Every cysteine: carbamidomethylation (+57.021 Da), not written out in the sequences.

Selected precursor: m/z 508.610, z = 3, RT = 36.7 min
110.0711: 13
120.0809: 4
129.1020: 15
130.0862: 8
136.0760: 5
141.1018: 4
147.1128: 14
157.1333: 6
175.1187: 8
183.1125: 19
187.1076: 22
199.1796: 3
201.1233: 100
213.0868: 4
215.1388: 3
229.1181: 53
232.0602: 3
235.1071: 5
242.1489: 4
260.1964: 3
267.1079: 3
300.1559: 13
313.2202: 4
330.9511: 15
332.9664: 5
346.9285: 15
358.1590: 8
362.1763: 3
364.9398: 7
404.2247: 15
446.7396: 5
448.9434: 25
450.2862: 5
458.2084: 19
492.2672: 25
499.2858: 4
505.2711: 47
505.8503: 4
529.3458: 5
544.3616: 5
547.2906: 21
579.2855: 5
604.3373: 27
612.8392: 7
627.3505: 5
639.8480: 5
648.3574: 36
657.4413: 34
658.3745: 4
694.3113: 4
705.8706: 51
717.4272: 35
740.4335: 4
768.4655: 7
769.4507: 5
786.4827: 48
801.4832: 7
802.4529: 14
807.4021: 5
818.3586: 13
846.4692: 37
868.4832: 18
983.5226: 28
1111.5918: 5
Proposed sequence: LDALQHELVTTQR (secure)
Molecular formula: C65H110N20O22
Backbone bonds with an ion: 11 of 12
Protein's organism: Homo sapiens
Observed mass: 1522.808 Da
Annotated peaks:
* 110.0711 = imm H
* 175.1187 = y1
* 201.1233 = a2
* 229.1181 = b2
* 242.1489 = int(LQ)
* 267.1079 = int(HE)
* 300.1559 = b3
* 404.2247 = y3
* 492.2672 = y8++
* 505.2711 = y4
* 547.2906 = y9-H2O++
* 604.3373 = y5
* 612.8392 = y10++
* 639.8480 = y11-NH3++
* 648.3574 = y11++
* 705.8706 = y12++
* 717.4272 = y6
* 807.4021 = b7
* 846.4692 = y7
* 983.5226 = y8
* 1111.5918 = y9

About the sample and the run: Source species: Homo sapiens. Ion dissociation was performed by HCD.